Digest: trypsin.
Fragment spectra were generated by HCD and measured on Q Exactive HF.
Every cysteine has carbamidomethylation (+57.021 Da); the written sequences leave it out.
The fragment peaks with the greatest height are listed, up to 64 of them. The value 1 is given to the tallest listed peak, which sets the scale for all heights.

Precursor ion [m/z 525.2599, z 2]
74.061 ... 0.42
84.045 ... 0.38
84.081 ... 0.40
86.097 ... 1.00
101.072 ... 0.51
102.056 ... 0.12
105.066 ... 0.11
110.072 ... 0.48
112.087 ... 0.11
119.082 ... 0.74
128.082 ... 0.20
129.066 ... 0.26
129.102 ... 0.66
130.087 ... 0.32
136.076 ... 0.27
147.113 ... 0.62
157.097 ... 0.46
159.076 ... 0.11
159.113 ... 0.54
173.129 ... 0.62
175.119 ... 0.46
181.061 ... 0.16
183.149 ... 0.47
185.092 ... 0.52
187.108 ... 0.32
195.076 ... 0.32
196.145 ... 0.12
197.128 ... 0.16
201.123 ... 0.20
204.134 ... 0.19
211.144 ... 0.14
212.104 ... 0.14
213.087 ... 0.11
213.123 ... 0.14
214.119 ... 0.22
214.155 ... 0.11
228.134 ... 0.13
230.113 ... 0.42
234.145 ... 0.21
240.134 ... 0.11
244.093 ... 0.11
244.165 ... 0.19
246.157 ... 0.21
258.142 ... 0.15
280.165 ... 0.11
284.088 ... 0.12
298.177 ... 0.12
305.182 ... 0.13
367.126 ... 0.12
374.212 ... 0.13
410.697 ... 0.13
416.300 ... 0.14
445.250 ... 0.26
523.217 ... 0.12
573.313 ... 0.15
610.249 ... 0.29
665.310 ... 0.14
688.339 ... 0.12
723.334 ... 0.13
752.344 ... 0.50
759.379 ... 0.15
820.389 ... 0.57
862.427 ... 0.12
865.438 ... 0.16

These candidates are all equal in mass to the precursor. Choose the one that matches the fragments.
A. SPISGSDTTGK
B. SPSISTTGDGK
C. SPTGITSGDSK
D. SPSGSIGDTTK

A fits best.

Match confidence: firm, 99%
Fragment assignments:
imm(T): 74.06
imm(K-NH3): 84.08
imm(L/I): 86.10
y(1)-H2O: 129.10
y(1)-NH3: 130.09
y(1): 147.11
a(2): 157.10
b(2): 185.09
y(2)-NH3: 187.11
y(2): 204.13
b(3)-H2O: 280.17
b(3): 298.18
y(3): 305.18
y(7): 665.31
y(8): 752.34